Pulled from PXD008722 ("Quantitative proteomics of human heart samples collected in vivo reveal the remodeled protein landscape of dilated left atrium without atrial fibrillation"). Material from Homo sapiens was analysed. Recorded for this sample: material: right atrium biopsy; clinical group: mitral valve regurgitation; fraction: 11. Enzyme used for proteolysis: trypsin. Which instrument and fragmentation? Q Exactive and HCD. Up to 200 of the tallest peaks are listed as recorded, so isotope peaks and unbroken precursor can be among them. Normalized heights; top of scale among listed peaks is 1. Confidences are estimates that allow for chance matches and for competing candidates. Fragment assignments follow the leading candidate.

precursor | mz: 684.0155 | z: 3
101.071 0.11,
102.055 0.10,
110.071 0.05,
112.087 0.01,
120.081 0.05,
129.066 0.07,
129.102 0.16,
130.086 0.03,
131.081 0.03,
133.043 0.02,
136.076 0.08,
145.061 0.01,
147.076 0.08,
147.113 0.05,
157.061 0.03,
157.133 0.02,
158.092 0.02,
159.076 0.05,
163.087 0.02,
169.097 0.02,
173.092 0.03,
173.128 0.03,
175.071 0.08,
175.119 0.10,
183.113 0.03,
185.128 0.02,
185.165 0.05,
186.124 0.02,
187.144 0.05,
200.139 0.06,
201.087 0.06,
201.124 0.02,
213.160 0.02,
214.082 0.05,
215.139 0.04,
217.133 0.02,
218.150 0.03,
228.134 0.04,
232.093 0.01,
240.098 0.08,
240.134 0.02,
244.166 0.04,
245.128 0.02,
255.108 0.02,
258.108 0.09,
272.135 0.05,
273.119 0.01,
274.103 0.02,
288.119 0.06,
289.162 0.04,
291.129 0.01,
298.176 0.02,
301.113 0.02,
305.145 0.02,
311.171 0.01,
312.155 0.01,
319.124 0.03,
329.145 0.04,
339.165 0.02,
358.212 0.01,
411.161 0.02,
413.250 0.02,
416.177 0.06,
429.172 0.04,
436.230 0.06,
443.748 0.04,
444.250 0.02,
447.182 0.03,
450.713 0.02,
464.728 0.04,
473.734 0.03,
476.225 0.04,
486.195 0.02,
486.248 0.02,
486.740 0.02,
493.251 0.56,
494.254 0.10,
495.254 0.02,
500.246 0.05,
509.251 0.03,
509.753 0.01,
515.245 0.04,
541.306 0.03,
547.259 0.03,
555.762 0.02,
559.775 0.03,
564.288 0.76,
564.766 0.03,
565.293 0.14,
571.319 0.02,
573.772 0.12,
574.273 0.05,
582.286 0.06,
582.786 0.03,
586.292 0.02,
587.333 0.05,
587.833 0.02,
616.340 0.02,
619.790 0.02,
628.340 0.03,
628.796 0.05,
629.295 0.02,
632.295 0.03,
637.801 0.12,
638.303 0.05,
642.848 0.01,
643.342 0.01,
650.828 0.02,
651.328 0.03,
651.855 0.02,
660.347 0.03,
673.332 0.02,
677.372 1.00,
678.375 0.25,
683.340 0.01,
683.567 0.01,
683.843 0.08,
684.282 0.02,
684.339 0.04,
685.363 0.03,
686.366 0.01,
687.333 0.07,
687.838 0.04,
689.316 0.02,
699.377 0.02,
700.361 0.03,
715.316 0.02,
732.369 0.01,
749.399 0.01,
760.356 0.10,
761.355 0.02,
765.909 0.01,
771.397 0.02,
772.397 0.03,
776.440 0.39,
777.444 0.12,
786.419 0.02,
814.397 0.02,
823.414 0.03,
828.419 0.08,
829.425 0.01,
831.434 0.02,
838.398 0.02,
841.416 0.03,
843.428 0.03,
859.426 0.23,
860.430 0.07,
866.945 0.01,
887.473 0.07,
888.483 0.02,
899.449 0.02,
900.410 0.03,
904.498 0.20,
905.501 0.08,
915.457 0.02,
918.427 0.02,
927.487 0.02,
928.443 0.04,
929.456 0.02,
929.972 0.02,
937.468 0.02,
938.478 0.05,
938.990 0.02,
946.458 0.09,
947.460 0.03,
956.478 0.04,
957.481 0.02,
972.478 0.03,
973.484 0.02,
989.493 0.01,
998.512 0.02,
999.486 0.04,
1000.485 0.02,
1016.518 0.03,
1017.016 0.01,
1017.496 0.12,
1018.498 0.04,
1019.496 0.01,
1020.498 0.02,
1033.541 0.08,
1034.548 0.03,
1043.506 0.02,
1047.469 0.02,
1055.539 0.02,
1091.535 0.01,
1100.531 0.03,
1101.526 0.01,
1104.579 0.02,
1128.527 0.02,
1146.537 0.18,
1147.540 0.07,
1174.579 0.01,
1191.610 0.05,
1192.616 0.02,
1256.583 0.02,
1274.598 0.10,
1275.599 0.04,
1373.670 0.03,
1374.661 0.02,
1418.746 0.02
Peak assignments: y1 (175.119), y2 (289.162), y3 (436.230), y4 (493.251), y5 (564.288), y6 (677.372), y7 (776.440), y8 (904.498), y9 (1033.541), y10 (1104.579), y11 (1191.610), y14 (1418.746), b2 (175.071), b3 (232.093), b4 (319.124), b6 (447.182), b8 (632.295), b9 (689.316), b10 (760.356), b11 (859.426), b12 (946.458), b12++ (473.734), b13 (1017.496), b13++ (509.251), b14 (1146.537), b14++ (573.772), b15 (1274.598), b15++ (637.801), b16 (1373.670), b16++ (687.333), y1-NH3 (158.092), y2-NH3 (272.135), y4-NH3 (476.225), y5-NH3 (547.259), y6-NH3 (660.347), y8-NH3 (887.473), y9-NH3 (1016.518), y11-NH3 (1174.579), y20-NH3++ (929.972), b2-H2O (157.061), b3-H2O (214.082), b4-H2O (301.113), b6-H2O (429.172), b7-H2O (486.195), b11-H2O (841.416), b12-H2O (928.443), b12-H2O++ (464.728), b13-H2O (999.486), b13-H2O++ (500.246), b14-H2O (1128.527), b14-H2O++ (564.766), b15-H2O (1256.583), b15-H2O++ (628.796), a2 (147.076), a4 (291.129), a11 (831.434), a13 (989.493), int. GA (129.066), int. SA-CO (131.081), int. SG (145.061), int. IA-CO (157.133), int. SA (159.076), int. AE-CO (173.092), int. IA (185.128), int. VI-CO (185.165), int. GK (186.124), int. QV-CO (200.139), int. AE (201.087), int. VI (213.160), int. QV (228.134), int. EQ-H2O (240.098), int. EQ (258.108), int. GSGA (273.119), int. SAE (288.119), int. AEQ (329.145), int. SAEQ (416.177), immonium Q (101.071), immonium E (102.055), immonium R-NH3 (112.087), immonium F (120.081), y4 iso1 (494.254), y4 iso2 (495.254), b13++ iso1 (509.753), y5 iso1 (565.293), b14++ iso1 (574.273), b15-H2O++ iso1 (629.295), b15++ iso1 (638.303), y6 iso1 (678.375), b16++ iso1 (687.838), b10 iso1 (761.355), y7 iso1 (777.444), b11 iso1 (860.430), y8-NH3 iso1 (888.483), y8 iso1 (905.501), b12 iso1 (947.460), b13-H2O iso1 (1000.485), b13 iso1 (1018.498), b13 iso2 (1019.496), y9 iso1 (1034.548), b14 iso1 (1147.540), y11 iso1 (1192.616), b15 iso1 (1275.599)
Candidate: SSGSGAGKGAVSAEQVIAGFNR [near certain]
Calculated mass: 2049.0239 Da; Intensity explained: 76%; Bonds covered: 18 of 21; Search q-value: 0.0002; Protein match: Prefoldin subunit 2 (PFDN2, Q9UHV9); Position in protein: 11-32; Species: Homo sapiens; Precursor neutral mass: 2049.025 Da; Order taken from the database: G5-A6, G7-K8